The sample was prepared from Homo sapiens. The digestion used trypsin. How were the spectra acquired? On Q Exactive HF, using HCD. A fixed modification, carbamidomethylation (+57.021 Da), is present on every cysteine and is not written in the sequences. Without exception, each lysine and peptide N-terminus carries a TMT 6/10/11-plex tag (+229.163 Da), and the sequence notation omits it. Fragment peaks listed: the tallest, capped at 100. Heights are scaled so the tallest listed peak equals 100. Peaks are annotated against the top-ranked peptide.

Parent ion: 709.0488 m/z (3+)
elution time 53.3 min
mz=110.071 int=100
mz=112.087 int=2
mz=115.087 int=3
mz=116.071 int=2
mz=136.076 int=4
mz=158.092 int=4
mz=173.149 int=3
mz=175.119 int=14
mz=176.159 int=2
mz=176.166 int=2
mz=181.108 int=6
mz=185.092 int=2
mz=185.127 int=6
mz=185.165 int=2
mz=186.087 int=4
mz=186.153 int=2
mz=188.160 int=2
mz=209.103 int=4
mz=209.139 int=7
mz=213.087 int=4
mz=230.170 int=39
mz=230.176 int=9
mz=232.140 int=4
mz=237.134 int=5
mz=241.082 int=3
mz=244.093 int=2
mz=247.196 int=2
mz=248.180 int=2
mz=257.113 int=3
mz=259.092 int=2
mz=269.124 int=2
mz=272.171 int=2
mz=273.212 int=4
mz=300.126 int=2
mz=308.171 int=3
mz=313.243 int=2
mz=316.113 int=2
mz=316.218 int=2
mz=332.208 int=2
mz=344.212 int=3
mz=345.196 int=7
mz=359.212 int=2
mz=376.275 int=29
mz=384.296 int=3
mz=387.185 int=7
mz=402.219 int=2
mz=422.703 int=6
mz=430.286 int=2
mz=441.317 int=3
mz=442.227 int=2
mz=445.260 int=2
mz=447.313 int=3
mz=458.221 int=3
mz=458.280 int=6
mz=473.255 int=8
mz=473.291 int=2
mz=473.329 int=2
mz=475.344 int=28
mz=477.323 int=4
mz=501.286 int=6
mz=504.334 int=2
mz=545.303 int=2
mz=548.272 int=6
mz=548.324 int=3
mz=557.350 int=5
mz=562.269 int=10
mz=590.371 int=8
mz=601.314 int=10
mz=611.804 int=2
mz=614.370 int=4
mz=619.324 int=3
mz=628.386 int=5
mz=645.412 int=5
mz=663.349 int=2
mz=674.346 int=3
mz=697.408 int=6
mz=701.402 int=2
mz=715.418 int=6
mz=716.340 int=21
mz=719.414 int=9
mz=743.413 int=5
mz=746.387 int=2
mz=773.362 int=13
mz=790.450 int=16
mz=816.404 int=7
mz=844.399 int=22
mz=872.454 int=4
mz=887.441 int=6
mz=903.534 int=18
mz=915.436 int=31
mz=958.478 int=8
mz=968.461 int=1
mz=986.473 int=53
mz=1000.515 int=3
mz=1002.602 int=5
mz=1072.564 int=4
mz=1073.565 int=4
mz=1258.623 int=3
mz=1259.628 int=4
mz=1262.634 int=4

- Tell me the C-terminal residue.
  The residue is lysine (K).

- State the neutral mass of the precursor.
  2124.125 Da; that is (m/z − 1.00728) times 3.

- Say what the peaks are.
  110.07: immonium H
181.11: internal-AH-CO
185.13: internal-IA
209.10: internal-AH
209.14: internal-HV-CO
230.17: tag ion
237.13: internal-HV
244.09: internal-QN(deam)
308.17: internal-AHV
316.11: internal-AED
316.22: a1
344.21: b1
376.28: y1
445.26: a2
473.26: b2
475.34: y2
562.27: b9^2
590.37: y3
601.31: b3
611.80: b10^2
701.40: y4-H2O
716.34: b4
719.41: y4
773.36: b5
790.45: y5
816.40: a6
844.40: b6
887.44: a7
903.53: y6
915.44: b7
958.48: a8
968.46: b8-H2O
986.47: b8
1002.60: y7

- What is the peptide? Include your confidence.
  NEQN(deam)GAAAHVIAEDVK
Estimated probability: 99%

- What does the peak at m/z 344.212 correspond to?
  m/z 344.212: b1, the first residue (N), charge 1+.

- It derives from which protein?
  DNA-directed RNA polymerase II subunit RPB1 (POLR2A, P24928), residues 293 to 308.